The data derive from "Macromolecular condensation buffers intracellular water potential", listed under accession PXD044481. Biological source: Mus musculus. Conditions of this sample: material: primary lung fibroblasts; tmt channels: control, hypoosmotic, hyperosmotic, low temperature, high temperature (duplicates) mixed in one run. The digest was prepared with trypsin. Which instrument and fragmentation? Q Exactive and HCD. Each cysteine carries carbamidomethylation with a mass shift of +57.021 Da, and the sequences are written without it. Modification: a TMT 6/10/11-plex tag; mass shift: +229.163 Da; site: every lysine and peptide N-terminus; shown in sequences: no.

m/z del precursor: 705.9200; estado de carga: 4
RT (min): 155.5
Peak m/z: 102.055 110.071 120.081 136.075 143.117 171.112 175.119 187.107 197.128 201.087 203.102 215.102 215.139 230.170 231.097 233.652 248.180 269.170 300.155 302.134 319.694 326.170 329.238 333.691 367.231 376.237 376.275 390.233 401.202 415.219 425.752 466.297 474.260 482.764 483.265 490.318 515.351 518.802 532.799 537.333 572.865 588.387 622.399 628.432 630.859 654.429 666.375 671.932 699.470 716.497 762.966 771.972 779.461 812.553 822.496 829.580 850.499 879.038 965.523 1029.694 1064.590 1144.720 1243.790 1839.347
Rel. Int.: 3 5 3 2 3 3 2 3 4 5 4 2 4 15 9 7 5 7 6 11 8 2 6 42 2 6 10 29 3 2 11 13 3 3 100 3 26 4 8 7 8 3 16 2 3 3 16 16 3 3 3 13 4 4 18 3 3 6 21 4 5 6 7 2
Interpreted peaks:
  376.275 y(1) +K
  716.497 y(4) +AIR
  829.580 y(5) +L
  1029.694 y(7) +SI
  515.351 y(7)++
  1144.720 y(8) +D
  572.865 y(8)++
  1243.790 y(9) +V
  622.399 y(9)++
  671.932 y(10)++ +V
  771.972 y(12)++ +EA
  822.496 y(13)++ +T
  879.038 y(14)++ +L
  329.238 b(1) +V
  466.297 b(2) +H
  233.652 b(2)++
  537.333 b(3) +A
  269.170 b(3)++
  666.375 b(4) +E
  333.691 b(4)++
  779.461 b(5) +L
  390.233 b(5)++
  850.499 b(6) +A
  425.752 b(6)++
  965.523 b(7) +D
  483.265 b(7)++
  1064.590 b(8) +V
  532.799 b(8)++
  628.432 y(3)-NH3
  699.470 y(4)-NH3
  812.553 y(5)-NH3
  762.966 y(12)-H2O++
  474.260 b(7)-H2O++
  630.859 b(10)-H2O++
  143.117 AV-CO internal
  171.112 AV internal
  187.107 DV-CO internal
  197.128 LT-H2O internal
  201.087 AE internal
  203.102 TE-CO internal
  215.102 DV internal
  215.139 LT internal
  231.097 TE internal
  300.155 LAD internal
  302.134 TEA internal
  401.202 TEAV internal
  415.219 LTEA internal
  102.055 imm E
  110.071 imm H
  230.170 intact tag
Leading candidate: VHAELADVLTEAVVDSILAIRK [almost certain, 99%]
PTMs: only the fixed ones | Elemental formula: C121[13C]8H220N30[15N]2O37 | Monoisotopic mass: 2819.6526 Da | Error: -0.6 ppm | Share of listed intensity explained: 91% | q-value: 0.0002 | Protein: T-complex protein 1 subunit zeta (Cct6a, P80317) | Location: 160-181 | Neutral mass: 2819.651 Da | Order taken from the database: E11-A12, S16-I17, A19-R21